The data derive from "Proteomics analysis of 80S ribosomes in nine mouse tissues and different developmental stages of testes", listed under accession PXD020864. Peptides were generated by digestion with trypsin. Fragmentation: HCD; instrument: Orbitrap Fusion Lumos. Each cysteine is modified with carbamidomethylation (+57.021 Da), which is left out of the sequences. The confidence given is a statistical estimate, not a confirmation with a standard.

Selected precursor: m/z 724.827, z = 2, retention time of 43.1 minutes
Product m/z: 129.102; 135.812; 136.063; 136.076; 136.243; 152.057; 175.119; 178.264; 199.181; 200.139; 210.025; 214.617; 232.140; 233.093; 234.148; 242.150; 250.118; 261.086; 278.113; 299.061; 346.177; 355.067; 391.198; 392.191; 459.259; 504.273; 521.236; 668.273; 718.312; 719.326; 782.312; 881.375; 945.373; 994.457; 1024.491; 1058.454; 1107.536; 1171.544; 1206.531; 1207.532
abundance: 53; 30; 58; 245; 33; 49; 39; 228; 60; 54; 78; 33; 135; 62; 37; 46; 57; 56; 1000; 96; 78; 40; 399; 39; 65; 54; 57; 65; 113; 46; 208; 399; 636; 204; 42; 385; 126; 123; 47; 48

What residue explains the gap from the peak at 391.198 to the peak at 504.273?
Measured gap 113.075 versus residue mass 113.084: a match to leucine or isoleucine (L/I).

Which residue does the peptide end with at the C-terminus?
Arginine, R.

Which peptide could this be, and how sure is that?
YNIIYNM(+15.99)SSDGR, probability 99%

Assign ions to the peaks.
136.076,imm Y
175.119,y1
232.140,y2
250.118,a2
261.086,b2-NH3
278.113,b2
391.198,b3
504.273,b4
521.236,y5
668.273,y6
718.312,y7-CH4SO
782.312,y7
881.375,y8-CH4SO
945.373,y8
994.457,y9-CH4SO
1058.454,y9
1107.536,y10-CH4SO
1171.544,y10

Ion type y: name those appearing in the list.
y1, y2, y5, y6, y7, y8, y9 and y10.

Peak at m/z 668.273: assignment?
m/z 668.273 is identified as y6, representing the last 6 residues (MSSDGR), charge 1+.

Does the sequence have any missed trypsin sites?
Zero.